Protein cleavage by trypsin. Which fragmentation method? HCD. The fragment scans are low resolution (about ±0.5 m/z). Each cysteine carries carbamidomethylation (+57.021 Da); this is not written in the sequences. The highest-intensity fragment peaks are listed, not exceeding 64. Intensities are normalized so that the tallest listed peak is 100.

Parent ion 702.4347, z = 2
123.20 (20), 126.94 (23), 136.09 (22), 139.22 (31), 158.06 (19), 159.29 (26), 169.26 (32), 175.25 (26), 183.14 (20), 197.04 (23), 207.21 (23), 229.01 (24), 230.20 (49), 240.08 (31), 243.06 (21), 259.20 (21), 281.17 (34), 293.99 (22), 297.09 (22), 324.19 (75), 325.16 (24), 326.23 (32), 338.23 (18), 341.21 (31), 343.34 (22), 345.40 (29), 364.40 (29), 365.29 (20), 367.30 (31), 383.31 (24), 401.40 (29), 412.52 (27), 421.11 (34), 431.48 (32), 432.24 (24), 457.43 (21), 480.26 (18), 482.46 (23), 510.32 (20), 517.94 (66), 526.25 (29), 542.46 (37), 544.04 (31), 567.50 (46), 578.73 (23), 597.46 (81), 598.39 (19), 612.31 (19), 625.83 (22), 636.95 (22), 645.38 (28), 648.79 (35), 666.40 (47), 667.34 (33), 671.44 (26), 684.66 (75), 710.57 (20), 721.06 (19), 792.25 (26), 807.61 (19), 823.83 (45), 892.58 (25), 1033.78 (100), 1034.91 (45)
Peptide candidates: {"ISGLPILLPVPER": "very high"}
Elemental formula: C66H114N16O17
Calculated monoisotopic mass: 1402.8548 Da
Bond coverage: 6 of 12
Precursor neutral mass: 1402.855 Da
Annotation: 175.25 = y1 +R | 401.40 = y3 +PE | 597.46 = y5 +PV | 710.57 = y6 +L | 823.83 = y7 +L | 412.52 = y7^2+ | 1033.78 = y9 +PI | 807.61 = b8 | 383.31 = y3-H2O | 482.46 = y4-H2O | 183.14 = b2-H2O | 230.20 = a3 | 343.34 = a4 | 598.39 = y5 13C | 1034.91 = y9 13C